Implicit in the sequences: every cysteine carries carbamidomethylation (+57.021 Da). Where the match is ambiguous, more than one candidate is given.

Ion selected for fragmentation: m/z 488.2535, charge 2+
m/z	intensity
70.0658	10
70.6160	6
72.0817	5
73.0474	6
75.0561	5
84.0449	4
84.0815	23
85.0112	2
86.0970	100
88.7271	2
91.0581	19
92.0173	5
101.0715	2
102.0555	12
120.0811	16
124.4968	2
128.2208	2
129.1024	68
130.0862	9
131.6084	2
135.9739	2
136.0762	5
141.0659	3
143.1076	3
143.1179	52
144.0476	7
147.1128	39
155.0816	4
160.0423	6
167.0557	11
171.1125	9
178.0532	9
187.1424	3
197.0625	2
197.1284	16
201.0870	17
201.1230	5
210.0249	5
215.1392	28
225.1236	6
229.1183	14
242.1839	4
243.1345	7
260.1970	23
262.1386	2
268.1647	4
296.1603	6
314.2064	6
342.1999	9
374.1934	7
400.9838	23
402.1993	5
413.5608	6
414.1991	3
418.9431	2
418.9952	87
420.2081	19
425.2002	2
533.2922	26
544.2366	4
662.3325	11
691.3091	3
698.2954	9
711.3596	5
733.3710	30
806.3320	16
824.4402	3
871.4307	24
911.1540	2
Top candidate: ELAELGTDK (0.99)
Formula: C41H70N10O17 | Theoretical neutral mass: 974.4920 Da | Precursor error: +0.4 ppm | Matched intensity: 44% | Backbone bonds with an ion: 6 of 8 | Protein: Carboxypeptidase Q (Fjoh_3518, A5FE42) | Location: 137-145 | Order not shown by the fragments: E1-L2, G6-T7
Ion assignments: 86.0970 = immonium L/I; 129.1024 = y1-H2O; 147.1128 = y1; 733.3710 = y7; 215.1392 = a2; 533.2922 = y5; 84.0815 = immonium K-NH3; 420.2081 = y4; 102.0555 = a1; 662.3325 = y6; 130.0862 = y1-NH3; 243.1345 = b2; 296.1603 = b3-H2O; 225.1236 = b2-H2O; 402.1993 = y4-H2O; 84.0449 = immonium E-H2O; 425.2002 = b4-H2O; 262.1386 = y2

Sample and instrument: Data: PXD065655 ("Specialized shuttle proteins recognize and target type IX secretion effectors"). The sample under study is from Flavobacterium johnsoniae. The sample was digested using trypsin. MS used: Q Exactive Plus. The peak lists were processed by MaxQuant, which moves fragments of known charge to their 1+ m/z.